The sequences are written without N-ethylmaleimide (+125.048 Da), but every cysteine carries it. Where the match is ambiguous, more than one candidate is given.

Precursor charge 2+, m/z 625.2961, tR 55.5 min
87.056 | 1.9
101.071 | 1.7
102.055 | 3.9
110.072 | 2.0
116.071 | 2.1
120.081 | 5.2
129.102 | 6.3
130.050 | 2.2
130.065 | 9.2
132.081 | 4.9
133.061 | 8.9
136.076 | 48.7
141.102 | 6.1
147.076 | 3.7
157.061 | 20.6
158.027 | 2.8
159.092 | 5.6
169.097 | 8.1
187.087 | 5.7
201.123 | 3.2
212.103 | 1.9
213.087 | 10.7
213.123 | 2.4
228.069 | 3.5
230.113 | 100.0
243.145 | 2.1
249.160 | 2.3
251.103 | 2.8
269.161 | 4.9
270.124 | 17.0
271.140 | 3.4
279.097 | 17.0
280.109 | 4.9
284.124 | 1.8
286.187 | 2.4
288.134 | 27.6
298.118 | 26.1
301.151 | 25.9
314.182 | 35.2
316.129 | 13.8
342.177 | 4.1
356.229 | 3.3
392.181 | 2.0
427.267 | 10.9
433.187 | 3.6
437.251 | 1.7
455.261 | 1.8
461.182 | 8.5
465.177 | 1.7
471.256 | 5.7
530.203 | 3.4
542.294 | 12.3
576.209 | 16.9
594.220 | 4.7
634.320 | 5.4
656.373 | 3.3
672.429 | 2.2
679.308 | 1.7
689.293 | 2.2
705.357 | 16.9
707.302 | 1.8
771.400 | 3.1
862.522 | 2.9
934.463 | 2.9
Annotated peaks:
y_1 133.061
y_2 230.113
y_3 301.151
y_5 656.373
y_6 771.400
y_7 934.463
b_2 316.129
b_4 594.220
b_5 707.302
y_2-H2O 212.103
y_2-NH3 213.087
y_3-NH3 284.124
b_2-H2O 298.118
b_3-H2O 461.182
b_4-H2O 576.209
b_5-H2O 689.293
a_1 102.055
a_2 288.134
a_5 679.308
int AP-CO 141.102
int AP 169.097
int YD-CO 251.103
int YD 279.097
int K[GG]A-CO 286.187
int K[GG]A 314.182
int IK[GG] 356.229
int YDI 392.181
int IK[GG]A 427.267
int WYD 465.177
int DIK[GG] 471.256
int DIK[GG]A 542.294
int YDIK[GG] 634.320
immonium N 87.056
immonium Y 136.076
immonium W 159.092
Candidates:
1. EWYDIK[GG]APN [99%]
Modified residues: a diglycine remnant of ubiquitin on K6
Formula: C57H80N14O18
Calculated mass: 1248.5775 Da
Bond coverage: 7 of 8
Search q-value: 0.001

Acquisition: Organism: Caenorhabditis elegans. Conditions of this sample: material: whole worms; genotype: wild type; time: day 5 of adulthood; extract: diGly (K-ε-GG) peptide enrichment; treatment: rpn-6 RNAi. The proteins had been digested by trypsin. The fragmentation method was HCD, and the measurements were made on Q Exactive HF.